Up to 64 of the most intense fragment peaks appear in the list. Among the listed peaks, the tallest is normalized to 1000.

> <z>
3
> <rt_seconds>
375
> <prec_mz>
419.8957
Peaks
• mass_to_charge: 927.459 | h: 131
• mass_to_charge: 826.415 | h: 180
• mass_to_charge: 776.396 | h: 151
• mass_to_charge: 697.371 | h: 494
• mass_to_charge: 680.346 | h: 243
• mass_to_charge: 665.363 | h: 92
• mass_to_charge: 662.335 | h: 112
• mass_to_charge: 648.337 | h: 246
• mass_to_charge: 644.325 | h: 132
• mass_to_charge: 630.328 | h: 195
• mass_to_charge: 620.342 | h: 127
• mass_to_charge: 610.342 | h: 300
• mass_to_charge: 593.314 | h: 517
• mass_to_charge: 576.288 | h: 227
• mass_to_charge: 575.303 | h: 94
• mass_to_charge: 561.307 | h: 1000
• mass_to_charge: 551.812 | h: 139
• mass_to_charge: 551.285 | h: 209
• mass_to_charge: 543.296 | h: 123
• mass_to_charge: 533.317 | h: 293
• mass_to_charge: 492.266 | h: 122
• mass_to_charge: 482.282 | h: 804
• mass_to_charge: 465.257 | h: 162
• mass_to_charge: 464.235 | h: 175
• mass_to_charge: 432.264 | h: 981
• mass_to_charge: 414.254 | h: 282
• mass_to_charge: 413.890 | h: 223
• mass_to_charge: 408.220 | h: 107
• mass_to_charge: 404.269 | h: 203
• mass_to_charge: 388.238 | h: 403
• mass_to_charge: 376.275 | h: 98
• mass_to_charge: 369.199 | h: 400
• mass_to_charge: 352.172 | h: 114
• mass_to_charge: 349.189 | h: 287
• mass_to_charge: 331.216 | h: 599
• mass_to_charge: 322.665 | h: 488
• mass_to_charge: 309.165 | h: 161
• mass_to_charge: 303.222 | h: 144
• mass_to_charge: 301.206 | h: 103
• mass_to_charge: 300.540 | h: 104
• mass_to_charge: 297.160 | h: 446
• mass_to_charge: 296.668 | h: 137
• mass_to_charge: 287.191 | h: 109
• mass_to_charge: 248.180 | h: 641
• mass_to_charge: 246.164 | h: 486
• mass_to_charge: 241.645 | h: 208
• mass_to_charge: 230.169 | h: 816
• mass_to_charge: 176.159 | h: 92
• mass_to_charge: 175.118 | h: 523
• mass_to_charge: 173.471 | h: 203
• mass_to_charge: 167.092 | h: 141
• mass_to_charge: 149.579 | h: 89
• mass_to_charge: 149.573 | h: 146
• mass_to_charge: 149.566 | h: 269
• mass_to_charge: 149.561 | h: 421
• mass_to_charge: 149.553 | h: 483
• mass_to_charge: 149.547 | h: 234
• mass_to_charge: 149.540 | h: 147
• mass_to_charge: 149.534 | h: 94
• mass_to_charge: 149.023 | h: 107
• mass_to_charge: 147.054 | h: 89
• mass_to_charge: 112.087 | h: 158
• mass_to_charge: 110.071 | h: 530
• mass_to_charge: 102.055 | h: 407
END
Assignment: [+229.1629]-TTESQLH[+57.0215]R [90%]
Chemical formula: C49[13C]4H89N16[15N]O18 | Calculated monoisotopic mass: 1256.6676 Da | Mass error: -1.9 ppm | Matched intensity: 64% | Neutral mass: 1256.665 Da | Order not shown by the fragments: none
Peak annotations: 102.055 -> immonium E, 110.071 -> immonium H, 112.087 -> immonium R-NH3, 175.118 -> y1, 230.169 -> intact tag, 241.645 -> y3²⁺, 297.160 -> y4-NH3²⁺, 303.222 -> a1, 331.216 -> b1, 349.189 -> y5²⁺, 352.172 -> y2-NH3, 369.199 -> y2, 404.269 -> a2, 413.890 -> precursor-H2O³⁺, 414.254 -> b2-H2O, 432.264 -> b2, 464.235 -> y7²⁺, 465.257 -> y3-NH3, 482.282 -> y3, 533.317 -> a3, 543.296 -> b3-H2O, 561.307 -> b3, 593.314 -> y4-NH3, 610.342 -> y4, 620.342 -> a4, 630.328 -> b4-H2O, 648.337 -> b4, 680.346 -> y5-NH3, 697.371 -> y5, 776.396 -> b5, 826.415 -> y6, 927.459 -> y7

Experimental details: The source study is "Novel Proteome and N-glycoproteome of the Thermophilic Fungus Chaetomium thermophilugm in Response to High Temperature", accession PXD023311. The sample was obtained from Thermochaetoides thermophila. The sample: strain: CGMCC 3.17990; material: mycelium; medium: CCM medium; time: 3 days growth; temperature: 30, 50 and 55 °C mixed in one TMT set; fraction: 10. Digestion of the proteins employed trypsin. Acquisition: HCD on Q Exactive Plus.